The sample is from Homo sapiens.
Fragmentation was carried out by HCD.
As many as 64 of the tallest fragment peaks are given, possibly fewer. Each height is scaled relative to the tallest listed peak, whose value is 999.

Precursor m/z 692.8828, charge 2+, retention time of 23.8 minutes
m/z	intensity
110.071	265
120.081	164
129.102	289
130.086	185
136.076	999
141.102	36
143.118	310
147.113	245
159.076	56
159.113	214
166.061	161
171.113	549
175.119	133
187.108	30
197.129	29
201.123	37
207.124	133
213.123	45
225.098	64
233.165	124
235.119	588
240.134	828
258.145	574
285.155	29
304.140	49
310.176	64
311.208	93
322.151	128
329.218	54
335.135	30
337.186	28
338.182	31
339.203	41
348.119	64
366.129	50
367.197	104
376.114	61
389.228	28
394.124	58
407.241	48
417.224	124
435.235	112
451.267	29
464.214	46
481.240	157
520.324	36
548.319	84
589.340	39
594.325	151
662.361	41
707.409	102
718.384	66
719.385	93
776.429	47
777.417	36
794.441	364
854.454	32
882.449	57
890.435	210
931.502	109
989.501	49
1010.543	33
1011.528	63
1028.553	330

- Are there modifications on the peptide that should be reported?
  Nope.

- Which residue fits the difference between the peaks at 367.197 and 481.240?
  The gap equals 114.043 and corresponds to asparagine (N), which has a residue mass of 114.043.

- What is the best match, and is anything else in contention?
  - VASVPHSIINGYK - high

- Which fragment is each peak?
  H immonium (110.071), y1-H2O (129.102), y1-NH3 (130.086), Y immonium (136.076), a2 (143.118), y1 (147.113), int(AS) (159.076), int(SV-CO) (159.113), b2 (171.113), int(SV) (187.108), int(VP) (197.129), int(SI) (201.123), int(PH-CO) (207.124), int(HS) (225.098), int(PH) (235.119), b3-H2O (240.134), b3 (258.145), int(ING) (285.155), int(PHS-H2O) (304.140), y2 (310.176), int(PHS) (322.151), int(NGY) (335.135), int(HSI) (338.182), b4-H2O (339.203), y3 (367.197), int(PHSI) (435.235), int(HSII) (451.267), y4-NH3 (464.214), y4 (481.240), int(PHSII) (548.319), y5 (594.325), int(PHSIIN) (662.361), y6 (707.409), y7-H2O (776.429), y7-NH3 (777.417), y7 (794.441), y8 (931.502), y9-H2O (1010.543), y9-NH3 (1011.528), y9 (1028.553)